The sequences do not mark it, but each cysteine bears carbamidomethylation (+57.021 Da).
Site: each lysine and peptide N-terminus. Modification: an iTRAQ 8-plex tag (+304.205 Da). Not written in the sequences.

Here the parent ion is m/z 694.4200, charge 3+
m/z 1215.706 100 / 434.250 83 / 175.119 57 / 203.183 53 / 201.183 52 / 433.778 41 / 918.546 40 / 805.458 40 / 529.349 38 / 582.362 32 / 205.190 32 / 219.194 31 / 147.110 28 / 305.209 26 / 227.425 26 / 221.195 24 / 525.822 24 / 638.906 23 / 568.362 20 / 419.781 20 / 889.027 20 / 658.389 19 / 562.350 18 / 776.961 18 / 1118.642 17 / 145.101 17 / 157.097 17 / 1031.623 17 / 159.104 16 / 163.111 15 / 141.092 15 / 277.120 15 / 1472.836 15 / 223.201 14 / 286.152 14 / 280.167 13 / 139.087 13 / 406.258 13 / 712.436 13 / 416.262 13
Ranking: {"EKPSLIFEILQR": 0.99}
Modified residues: only the fixed ones
Chemical formula: C82[13C]14H161N23[15N]2O25
Calculated mass: 2080.2506 Da
Share of listed intensity explained: 58%
Backbone bonds with an ion: 10 of 11
Observed mass: 2080.238 Da
Order not fixed by the main ion series: L10-Q11
Fragment annotation: y1 175.119, int. FE 277.120, y2-NH3 286.152, intact tag 305.209, a1 406.258, y3 416.262, b2^2+ 433.778, b1 434.250, b4^2+ 525.822, y4 529.349, b5^2+ 582.362, b6^2+ 638.906, y5 658.389, b7^2+ 712.436, b8^2+ 776.961, y6 805.458, y7 918.546, y8 1031.623, y9 1118.642, y10 1215.706

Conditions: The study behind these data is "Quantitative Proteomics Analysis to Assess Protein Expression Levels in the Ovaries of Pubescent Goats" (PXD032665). The specimen is from Capra hircus. The protease here was trypsin. Spectra were acquired on Q Exactive HF.